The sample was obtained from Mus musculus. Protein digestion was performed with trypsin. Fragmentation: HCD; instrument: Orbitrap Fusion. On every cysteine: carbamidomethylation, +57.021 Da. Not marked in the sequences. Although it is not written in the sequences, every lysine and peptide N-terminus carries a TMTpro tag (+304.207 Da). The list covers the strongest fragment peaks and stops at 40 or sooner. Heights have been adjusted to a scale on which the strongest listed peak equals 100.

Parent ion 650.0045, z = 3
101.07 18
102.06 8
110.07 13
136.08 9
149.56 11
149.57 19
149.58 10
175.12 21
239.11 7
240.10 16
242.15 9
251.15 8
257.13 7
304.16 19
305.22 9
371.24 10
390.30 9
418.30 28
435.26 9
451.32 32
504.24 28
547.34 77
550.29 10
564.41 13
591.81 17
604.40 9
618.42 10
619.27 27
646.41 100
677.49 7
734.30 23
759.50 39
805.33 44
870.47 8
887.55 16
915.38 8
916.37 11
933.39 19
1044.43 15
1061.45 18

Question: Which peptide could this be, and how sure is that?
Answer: IQ[+0.9840]VLQQQADDAEER, very strong

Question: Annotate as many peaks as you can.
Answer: Q immonium at 101.07, E immonium at 102.06, y1 at 175.12, int. LQ at 242.15, int. QQ at 257.13, y2 at 304.16, tag ion at 305.22, a1 at 390.30, b1 at 418.30, y4 at 504.24, b2 at 547.34, a3 at 618.42, y5 at 619.27, b3 at 646.41, y6 at 734.30, b4 at 759.50, y7 at 805.33, b5 at 887.55, y8-H2O at 915.38, y8-NH3 at 916.37, y8 at 933.39, y9-NH3 at 1044.43, y9 at 1061.45